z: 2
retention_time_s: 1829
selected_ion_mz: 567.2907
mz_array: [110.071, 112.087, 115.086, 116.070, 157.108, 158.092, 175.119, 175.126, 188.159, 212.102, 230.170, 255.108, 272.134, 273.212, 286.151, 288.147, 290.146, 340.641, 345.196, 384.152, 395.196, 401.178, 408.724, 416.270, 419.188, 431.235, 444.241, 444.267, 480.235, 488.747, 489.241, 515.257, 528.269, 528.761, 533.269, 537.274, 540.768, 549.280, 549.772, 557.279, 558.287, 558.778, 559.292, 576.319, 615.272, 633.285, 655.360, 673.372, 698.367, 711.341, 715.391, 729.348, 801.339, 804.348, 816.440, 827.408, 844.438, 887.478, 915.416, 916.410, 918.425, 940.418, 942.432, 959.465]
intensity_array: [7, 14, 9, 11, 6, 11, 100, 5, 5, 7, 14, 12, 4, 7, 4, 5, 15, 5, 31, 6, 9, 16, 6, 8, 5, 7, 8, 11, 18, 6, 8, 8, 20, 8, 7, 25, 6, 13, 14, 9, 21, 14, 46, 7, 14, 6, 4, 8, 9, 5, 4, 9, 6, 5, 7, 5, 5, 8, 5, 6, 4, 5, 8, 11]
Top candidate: (+229.16)-DVDREDR
Confidence: 98%
Next best: nothing close
Calculated monoisotopic mass: 1132.5676 Da; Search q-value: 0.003; From protein: Eukaryotic translation initiation factor 3 subunit A (EIF3A, Q14152); Protein's organism: Homo sapiens; Measured neutral mass: 1132.567 Da; Stretches of unproven order: none
Fragment annotation: 175.119 y1, 559.292 b3, 345.196 b1, 558.287 precursor-H2O++, 480.235 b6++, 401.178 y3-H2O, 290.146 y2, 230.170 tag ion, 558.778 precursor-NH3++, 112.087 imm(R-NH3), 444.267 b2, 158.092 y1-NH3, 959.465 b6, 557.279 y4-H2O, 395.196 y6++, 698.367 b4-NH3, 416.270 a2, 942.432 b6-NH3, 816.440 a5, 157.108 y1-H2O, 827.408 b5-NH3, 419.188 y3, 288.147 y4++, 844.438 b5, 272.134 y2-H2O, 715.391 b4, 286.151 internal-RE

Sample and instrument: The origin of the sample is Homo sapiens. Experimental condition: strain: MIA PaCa-2; material: cells. Peptides were generated by digestion with trypsin. The instrument used was Q Exactive.